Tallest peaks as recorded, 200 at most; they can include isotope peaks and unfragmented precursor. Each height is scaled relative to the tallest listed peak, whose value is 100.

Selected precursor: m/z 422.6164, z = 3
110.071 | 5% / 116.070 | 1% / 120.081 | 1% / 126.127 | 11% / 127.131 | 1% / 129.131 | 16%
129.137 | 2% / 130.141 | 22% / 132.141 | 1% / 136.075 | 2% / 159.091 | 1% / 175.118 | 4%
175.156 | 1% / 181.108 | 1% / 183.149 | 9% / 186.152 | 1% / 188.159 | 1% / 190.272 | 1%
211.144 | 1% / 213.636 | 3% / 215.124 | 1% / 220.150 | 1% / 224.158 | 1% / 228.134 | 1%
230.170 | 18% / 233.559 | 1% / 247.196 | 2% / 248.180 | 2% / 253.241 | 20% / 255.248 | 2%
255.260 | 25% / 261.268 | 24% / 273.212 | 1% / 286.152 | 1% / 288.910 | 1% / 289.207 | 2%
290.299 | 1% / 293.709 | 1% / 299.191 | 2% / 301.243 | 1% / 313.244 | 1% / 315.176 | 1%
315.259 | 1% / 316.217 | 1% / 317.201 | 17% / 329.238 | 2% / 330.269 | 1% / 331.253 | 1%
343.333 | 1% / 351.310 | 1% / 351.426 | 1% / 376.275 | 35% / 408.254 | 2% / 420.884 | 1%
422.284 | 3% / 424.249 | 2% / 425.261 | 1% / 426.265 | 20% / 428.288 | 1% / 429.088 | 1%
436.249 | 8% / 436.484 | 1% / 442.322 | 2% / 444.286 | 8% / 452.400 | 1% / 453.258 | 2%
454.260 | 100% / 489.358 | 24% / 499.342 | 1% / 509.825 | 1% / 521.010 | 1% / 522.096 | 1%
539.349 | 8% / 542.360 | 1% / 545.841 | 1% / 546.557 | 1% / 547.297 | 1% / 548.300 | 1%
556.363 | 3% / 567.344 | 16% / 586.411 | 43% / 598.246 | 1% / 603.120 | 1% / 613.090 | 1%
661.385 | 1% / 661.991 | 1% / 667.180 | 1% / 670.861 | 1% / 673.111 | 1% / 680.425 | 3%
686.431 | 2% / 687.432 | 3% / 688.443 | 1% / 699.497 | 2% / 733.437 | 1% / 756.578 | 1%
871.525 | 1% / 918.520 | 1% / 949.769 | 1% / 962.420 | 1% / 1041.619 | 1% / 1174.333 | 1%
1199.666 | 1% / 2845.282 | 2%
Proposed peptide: (+229.16)-SHILPIK(+229.16)
Match probability: 99%
Chemical formula: C54[13C]8H106N12[15N]2O13; Calculated mass: 1264.8273 Da; Error: +0.1 ppm; Share of listed intensity explained: 70%; Bond coverage: 6 of 6; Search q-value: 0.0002; Residues whose order the peaks leave open: none
What each peak is: 376.28 [y(1)], 489.36 [y(2)], 586.41 [y(3)], 293.71 [y(3)(2+)], 699.50 [y(4)], 317.20 [b(1)], 454.26 [b(2)], 567.34 [b(3)], 680.43 [b(4)], 436.25 [b(2)-H2O], 289.21 [a(1)], 426.27 [a(2)], 539.35 [a(3)], 183.15 [int(LP-CO)], 211.14 [int(LP)], 110.07 [immonium H], 230.17 [whole tag], 126.13 [tag reporter], 127.13 [tag reporter], 129.13 [tag reporter], 129.14 [tag reporter], 130.14 [tag reporter]

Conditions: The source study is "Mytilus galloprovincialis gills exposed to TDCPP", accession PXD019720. Sample from Mytilus galloprovincialis. Gill proteins extracted in urea/thiourea/CHAPS, pooled (4 gills), acetone-precipitated, reduced, alkylated, trypsin-digested, TMT6plex-labelled, high-pH reversed-phase fractionated (8 fractions); nanoLC-MS/MS on an LTQ Orbitrap Elite. The sample: run type: fraction series; material: gills; mixed conditions: control, solvent control (acetone) and TDCPP 10 µg/L at 7 and 28 days; extract: high pH reversed-phase peptide fraction; fraction: fraction 7. The digesting enzyme was trypsin. Mass spectrometer: LTQ Orbitrap Elite.